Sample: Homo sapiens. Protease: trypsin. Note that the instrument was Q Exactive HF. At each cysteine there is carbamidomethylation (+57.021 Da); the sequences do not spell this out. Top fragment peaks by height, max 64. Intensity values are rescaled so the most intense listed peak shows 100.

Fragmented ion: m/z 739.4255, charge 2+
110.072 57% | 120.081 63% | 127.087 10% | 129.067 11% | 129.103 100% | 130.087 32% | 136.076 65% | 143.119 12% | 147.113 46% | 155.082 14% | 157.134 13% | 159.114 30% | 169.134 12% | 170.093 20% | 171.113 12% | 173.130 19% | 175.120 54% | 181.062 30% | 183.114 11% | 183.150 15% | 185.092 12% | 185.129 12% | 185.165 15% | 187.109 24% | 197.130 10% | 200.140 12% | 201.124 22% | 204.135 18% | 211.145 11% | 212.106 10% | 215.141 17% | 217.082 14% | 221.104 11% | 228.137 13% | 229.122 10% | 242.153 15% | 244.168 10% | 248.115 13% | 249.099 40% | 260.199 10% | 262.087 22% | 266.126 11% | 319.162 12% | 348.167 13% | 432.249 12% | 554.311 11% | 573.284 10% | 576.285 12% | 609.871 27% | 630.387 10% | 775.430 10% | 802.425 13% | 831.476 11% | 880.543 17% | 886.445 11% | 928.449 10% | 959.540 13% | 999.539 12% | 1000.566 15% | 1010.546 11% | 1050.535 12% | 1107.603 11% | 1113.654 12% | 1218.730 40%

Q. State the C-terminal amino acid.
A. Lysine, written K.

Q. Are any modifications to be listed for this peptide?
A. The answer is no.

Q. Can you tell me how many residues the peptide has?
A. Peptide length = 13 residues.

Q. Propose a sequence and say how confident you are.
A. QHVIDVQILIDGK
Assignment confidence: almost certain, 99%
Alternatives: none

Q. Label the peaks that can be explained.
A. 147.113 is y1, 204.135 is y2, 319.162 is y3, 432.249 is y4, 1000.566 is y9, 1113.654 is y10, 266.126 is b2, 129.103 is y1-H2O, 130.087 is y1-NH3, 187.109 is y2-NH3, 248.115 is b2-H2O, 249.099 is b2-NH3, 348.167 is b3-NH3, 576.285 is b5-NH3, 802.425 is b7-H2O, 110.072 is imm H

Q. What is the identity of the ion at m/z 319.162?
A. At m/z 319.162: y3, corresponding to the last 3 residues (DGK), charge 1+.

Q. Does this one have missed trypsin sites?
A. No, none.

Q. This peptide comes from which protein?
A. Dystonin (DST, Q03001), residues 443 to 455.

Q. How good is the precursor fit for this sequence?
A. Error in ppm: +4.3 (calculated m/z 739.4223).